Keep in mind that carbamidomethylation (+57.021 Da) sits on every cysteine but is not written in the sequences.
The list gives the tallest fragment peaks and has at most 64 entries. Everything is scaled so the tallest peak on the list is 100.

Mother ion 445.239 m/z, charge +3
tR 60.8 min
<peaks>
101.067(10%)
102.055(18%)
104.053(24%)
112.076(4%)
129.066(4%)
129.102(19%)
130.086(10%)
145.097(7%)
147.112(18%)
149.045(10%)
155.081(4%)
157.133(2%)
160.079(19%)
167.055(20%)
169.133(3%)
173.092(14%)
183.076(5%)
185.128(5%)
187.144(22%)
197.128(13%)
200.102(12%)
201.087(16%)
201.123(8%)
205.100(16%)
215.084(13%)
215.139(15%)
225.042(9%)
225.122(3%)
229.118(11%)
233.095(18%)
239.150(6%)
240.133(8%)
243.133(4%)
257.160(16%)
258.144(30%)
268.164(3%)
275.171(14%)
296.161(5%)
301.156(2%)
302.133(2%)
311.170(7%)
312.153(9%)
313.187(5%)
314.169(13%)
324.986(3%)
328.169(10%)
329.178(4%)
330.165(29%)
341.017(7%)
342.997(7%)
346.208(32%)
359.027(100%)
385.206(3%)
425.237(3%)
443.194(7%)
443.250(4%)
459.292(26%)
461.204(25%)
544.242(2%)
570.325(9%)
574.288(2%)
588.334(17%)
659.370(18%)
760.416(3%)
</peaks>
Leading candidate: MTLDLTAELAQK (0.99)
Mods: none
Molecular formula: C57H100N14O20S
Calculated monoisotopic mass: 1332.6959 Da
Intensity explained: 53%
Identified fragments:
y3 346.21
y2-NH3 258.14
int. TLD 330.17
y4 459.29
b4 461.20
immonium M 104.05
y1-H2O 129.10
y1 147.11
b2 233.10
y6 659.37
immonium E 102.06
y5 588.33
a2 205.10
y2-H2O 257.16
y2 275.17
b2-H2O 215.08
int. AEL 314.17
y1-NH3 130.09
b3-H2O 328.17
y5-H2O 570.33
int. TLD-H2O 312.15
b4-H2O 443.19
int. LAQ 313.19
int. AEL-H2O 296.16
int. TLDL 443.25
y3-NH3 329.18
int. AELA 385.21
y7 760.42
int. TAE 302.13
b5 574.29

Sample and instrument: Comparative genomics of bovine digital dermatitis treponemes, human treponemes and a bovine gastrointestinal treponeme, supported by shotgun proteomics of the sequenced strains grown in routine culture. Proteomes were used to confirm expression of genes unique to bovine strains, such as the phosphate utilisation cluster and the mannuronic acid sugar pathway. Conditions of this sample: material: cell pellet. Proteins were subjected to digestion with trypsin. Measurements were performed with Q Exactive as the instrument.